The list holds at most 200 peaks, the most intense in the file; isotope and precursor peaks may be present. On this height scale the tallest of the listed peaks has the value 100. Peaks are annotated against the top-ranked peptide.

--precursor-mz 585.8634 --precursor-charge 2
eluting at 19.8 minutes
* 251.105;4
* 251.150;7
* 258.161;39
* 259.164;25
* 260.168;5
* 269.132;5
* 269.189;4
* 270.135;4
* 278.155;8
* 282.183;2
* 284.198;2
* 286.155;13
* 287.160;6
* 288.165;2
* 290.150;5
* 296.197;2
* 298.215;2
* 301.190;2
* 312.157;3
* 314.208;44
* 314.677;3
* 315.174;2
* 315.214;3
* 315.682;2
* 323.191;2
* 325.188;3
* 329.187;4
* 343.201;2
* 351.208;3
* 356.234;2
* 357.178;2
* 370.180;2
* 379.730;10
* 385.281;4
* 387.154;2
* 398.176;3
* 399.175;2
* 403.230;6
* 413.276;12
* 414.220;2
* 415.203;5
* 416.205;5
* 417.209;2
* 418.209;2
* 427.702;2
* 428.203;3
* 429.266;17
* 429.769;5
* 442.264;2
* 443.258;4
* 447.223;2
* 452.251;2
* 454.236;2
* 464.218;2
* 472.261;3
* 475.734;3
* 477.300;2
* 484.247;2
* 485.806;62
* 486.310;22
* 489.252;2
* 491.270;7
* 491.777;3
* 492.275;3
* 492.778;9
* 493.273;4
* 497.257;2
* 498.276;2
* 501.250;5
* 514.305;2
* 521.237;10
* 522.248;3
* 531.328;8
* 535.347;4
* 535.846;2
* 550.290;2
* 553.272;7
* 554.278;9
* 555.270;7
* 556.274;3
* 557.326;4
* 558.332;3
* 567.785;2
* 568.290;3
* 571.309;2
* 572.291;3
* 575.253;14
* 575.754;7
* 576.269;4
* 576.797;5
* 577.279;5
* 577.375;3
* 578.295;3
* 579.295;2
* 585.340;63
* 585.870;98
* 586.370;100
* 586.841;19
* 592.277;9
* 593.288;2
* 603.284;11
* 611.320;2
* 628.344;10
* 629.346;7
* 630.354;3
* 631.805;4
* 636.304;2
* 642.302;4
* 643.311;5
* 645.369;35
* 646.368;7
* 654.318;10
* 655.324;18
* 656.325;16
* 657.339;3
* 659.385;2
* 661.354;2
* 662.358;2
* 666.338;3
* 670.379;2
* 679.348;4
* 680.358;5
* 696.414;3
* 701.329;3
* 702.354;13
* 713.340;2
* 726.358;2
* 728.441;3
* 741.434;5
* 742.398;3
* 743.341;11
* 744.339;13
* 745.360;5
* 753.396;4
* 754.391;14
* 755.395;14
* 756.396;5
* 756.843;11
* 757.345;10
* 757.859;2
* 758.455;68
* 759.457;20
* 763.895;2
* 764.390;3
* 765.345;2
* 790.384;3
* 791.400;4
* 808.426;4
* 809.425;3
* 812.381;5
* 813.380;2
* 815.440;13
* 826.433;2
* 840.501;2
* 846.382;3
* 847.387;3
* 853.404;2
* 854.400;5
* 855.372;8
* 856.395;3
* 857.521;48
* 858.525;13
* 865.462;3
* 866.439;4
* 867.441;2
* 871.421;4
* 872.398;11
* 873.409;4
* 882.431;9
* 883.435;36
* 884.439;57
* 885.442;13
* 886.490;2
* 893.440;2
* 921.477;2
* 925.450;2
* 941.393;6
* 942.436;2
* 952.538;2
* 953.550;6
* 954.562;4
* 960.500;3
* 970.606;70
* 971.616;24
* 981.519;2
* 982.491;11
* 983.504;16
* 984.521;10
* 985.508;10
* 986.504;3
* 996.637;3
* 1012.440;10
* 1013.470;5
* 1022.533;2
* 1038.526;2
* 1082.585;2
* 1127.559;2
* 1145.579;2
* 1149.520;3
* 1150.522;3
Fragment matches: 290.15 = y2 +DR, 403.23 = y3 +I, 531.33 = y4 +K, 645.37 = y5 +N, 323.19 = y5 2+, 758.46 = y6 +I, 379.73 = y6 2+, 857.52 = y7 +V, 429.27 = y7 2+, 970.61 = y8 +L, 485.81 = y8 2+, 535.35 = y9 2+ +V, 314.21 = b3 +TVL, 413.28 = b4 +V, 628.34 = y5-NH3, 314.68 = y5-NH3 2+, 840.50 = y7-NH3, 296.20 = b3-H2O, 385.28 = a4, 315.21 = b3 M+1, 429.77 = y7 2+ M+1, 486.31 = y8 2+ M+1, 535.85 = y9 2+ M+1, 629.35 = y5-NH3 M+1, 630.35 = y5-NH3 M+2, 646.37 = y5 M+1, 759.46 = y6 M+1, 858.53 = y7 M+1, 971.62 = y8 M+1
Interpretation: TVLVINKIDR (prob. 0.99)
Modifications: none | Precursor error: -0.8 ppm | Share of listed intensity explained: 31% | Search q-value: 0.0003 | Stretches of unproven order: D9-R10
Probably co-isolated: GEGLLVNAAGDR [z=2] - 357.18 = b4, 418.21 = y4, 603.28 = y6, 702.35 = y7, 815.44 = y8

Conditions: Derived from Myxococcus xanthus DK 1622. Conditions of this sample: strain: DK1622 background; material: cells. Proteins were subjected to digestion with trypsin. Tandem mass spectra were obtained on Orbitrap Exploris 480 by means of HCD fragmentation.